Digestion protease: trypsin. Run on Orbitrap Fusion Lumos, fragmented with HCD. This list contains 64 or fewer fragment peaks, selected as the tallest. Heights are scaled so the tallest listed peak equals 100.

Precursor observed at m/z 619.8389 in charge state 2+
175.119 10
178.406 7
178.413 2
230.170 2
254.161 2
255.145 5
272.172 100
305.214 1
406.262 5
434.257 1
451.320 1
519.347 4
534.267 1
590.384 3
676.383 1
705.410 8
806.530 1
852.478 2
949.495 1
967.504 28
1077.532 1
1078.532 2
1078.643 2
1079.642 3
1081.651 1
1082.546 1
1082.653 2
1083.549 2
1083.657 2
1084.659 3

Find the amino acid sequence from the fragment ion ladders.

Converting the precursor at m/z 619.8389 (2+) to neutral mass gives 1237.663 Da.

y series from the C-terminal end, starting value H2O + H+ (19.018):
y1 175.119: +156.101 = R
y2 272.172: +97.053 = P
y4 534.267: +262.095 = maybe D + F, or M + M; order not shown
Between the last y ion and the whole peptide (MH+): 704.40 = a gap, left open

For the b series, read from the N-terminus and start from a proton (1.007):
b1 406.262: +405.255 = T with the terminal +304.21
b2 519.347: +113.085 = L/I
b3 590.384: +71.037 = A
b4 705.410: +115.026 = D
b5 852.478: +147.068 = F
b6 967.504: +115.026 = D
From: last b ion; to: whole peptide (MH+ - H2O); difference: 253.16 = maybe P + R; order not shown

Peptide: (tmtpro)-TLADFDPR | calculated mass: 1237.663 Da. The steps do not tell L from I, so the letters chosen there are not shown by the ladders.

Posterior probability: 99%
Ion assignments: y1 = 175.119; y2 = 272.172; y4 = 534.267; b1 = 406.262; b2 = 519.347; b3 = 590.384; b4 = 705.410; b5 = 852.478; b6 = 967.504; y2-H2O = 254.161; y2-NH3 = 255.145; b6-H2O = 949.495; intact tag = 305.214